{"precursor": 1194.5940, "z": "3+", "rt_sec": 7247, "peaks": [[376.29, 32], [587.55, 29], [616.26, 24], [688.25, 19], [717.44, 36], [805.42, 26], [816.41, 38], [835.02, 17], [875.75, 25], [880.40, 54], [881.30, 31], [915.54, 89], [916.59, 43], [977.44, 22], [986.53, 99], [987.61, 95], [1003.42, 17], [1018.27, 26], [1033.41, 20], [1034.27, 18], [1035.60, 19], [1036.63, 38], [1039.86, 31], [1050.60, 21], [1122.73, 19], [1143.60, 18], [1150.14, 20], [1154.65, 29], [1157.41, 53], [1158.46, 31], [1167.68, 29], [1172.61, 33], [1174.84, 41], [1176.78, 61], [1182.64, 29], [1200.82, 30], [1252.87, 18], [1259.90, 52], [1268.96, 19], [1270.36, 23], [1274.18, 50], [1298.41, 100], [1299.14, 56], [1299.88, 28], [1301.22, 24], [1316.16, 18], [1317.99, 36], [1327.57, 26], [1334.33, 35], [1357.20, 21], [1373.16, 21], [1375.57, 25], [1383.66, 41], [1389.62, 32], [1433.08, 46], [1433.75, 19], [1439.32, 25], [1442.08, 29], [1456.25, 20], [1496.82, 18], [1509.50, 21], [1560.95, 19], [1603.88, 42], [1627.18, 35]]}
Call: [+229.1629]-VSAEAEVAPVSPEVTQ[+0.9840]EVVEEHC[+57.0215]ASPEDK[+229.1629] (prob. 75%)
Annotation:
- y1, 376.29
- b4, 616.26
- y4, 717.44
- b6, 816.41
- b7, 915.54
- b7 iso1, 916.59
- b17²⁺, 977.44
- b8, 986.53
- b18-H2O²⁺, 1018.27
- y7, 1035.60
- a10 or y8-H2O, 1154.65
- y18²⁺, 1157.41
- y8, 1172.61
- b10, 1182.64
- y19²⁺, 1200.82
- b22²⁺, 1274.18
- y21²⁺, 1298.41
- y22²⁺, 1334.33
- y23²⁺, 1383.66
- b24²⁺, 1389.62
- b25²⁺, 1433.08
- y24-H2O²⁺, 1439.32
- b28²⁺, 1603.88
- y28²⁺, 1627.18

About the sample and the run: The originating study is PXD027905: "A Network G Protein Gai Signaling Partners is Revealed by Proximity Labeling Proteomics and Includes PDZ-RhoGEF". Organism: Homo sapiens. The proteins were cleaved with trypsin. Fragmentation was carried out by CID, with Orbitrap Fusion as the instrument. Low-resolution MS/MS; allow 0.5 m/z on fragment masses.